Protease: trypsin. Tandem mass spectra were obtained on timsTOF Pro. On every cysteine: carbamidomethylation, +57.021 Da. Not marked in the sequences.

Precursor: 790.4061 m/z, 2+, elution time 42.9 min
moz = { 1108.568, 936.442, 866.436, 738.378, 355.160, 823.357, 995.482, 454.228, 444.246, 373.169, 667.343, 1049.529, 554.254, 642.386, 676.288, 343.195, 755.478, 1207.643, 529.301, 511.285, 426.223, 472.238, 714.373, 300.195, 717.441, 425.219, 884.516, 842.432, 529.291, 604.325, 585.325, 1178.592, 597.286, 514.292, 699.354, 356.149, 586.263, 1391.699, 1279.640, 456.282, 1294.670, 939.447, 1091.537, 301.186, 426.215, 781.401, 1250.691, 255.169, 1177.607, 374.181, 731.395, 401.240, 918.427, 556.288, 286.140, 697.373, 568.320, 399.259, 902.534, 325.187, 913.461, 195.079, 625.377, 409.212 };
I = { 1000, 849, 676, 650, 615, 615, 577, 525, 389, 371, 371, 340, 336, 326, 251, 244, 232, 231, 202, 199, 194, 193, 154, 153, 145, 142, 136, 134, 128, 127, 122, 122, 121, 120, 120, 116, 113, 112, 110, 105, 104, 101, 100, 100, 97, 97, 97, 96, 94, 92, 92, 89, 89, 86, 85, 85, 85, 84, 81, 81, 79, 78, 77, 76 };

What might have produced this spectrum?
ADVSVLEQALESYR, 0.99

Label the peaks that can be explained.
b3 (286.140), b4-H2O (355.160), b4 (373.169), internal-VSVL (399.259), y3 (425.219), a5 (444.246), b5-H2O (454.228), b5 (472.238), y4 (554.254), b6 (585.325), y10²⁺ (604.325), y5 (667.343), y12²⁺ (697.373), b7 (714.373), y6 (738.378), parent-H2O²⁺ (781.401), b8 (842.432), y7 (866.436), b9 (913.461), y8 (995.482), y9-NH3 (1091.537), y9 (1108.568), y10 (1207.643), y11 (1294.670)
Probably mixed in: SVLTQIIFEEENR (2+), giving b3 (300.195), b4 (401.240), b5 (529.301), b6 (642.386), y5 (676.288), y6 (823.357), b8 (902.534), y7 (936.442), y8 (1049.529)